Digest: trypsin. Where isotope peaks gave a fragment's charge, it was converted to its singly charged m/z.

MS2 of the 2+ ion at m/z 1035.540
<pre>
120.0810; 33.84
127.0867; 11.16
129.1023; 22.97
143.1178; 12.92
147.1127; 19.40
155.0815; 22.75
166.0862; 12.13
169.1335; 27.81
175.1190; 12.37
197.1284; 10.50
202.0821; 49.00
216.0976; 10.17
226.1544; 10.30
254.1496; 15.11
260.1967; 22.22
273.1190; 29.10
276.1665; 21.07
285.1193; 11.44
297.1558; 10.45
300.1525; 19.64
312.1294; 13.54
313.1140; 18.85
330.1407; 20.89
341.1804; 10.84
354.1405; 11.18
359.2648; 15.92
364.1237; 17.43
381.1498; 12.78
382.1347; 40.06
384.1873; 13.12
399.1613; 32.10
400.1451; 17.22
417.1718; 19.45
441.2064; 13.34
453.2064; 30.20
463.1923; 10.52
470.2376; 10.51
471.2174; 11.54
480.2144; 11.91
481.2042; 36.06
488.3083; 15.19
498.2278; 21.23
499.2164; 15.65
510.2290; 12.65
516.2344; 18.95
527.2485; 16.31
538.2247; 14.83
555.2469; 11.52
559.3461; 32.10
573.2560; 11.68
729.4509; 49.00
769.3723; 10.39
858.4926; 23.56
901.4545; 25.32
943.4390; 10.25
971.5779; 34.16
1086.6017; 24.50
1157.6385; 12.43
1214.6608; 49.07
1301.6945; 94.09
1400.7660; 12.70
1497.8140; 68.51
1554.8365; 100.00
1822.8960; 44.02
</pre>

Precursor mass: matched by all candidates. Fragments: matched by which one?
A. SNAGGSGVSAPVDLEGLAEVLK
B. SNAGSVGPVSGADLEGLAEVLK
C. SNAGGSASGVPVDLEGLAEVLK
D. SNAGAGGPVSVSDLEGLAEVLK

Selected: B, SNAGSVGPVSGADLEGLAEVLK.

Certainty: high, 99%
Fragment matches: y16 = 1554.8365, y13 = 1301.6945, y15 = 1497.8140, y12 = 1214.6608, b2 = 202.0821, y7 = 729.4509, y9 = 971.5779, b5-H2O = 399.1613, y5 = 559.3461, b3 = 273.1190, int(PV-CO) = 169.1335, y10 = 1086.6017, y8 = 858.4926, y1-H2O = 129.1023, int(GP) = 155.0815, y2 = 260.1967, b6-H2O = 498.2278, b4 = 330.1407, int(ADL) = 300.1525, b5 = 417.1718, y1 = 147.1127, b4-NH3 = 313.1140, b5-NH3 = 400.1451, int(PVSGAD) = 527.2485, y3 = 359.2648, b6-NH3 = 499.2164, y4 = 488.3083, int(VGP) = 254.1496, b4-H2O = 312.1294, y14 = 1400.7660, y11 = 1157.6385, b7-H2O = 555.2469, int(GP-CO) = 127.0867, int(SVGP) = 341.1804, int(PV) = 197.1284, int(AGS) = 216.0976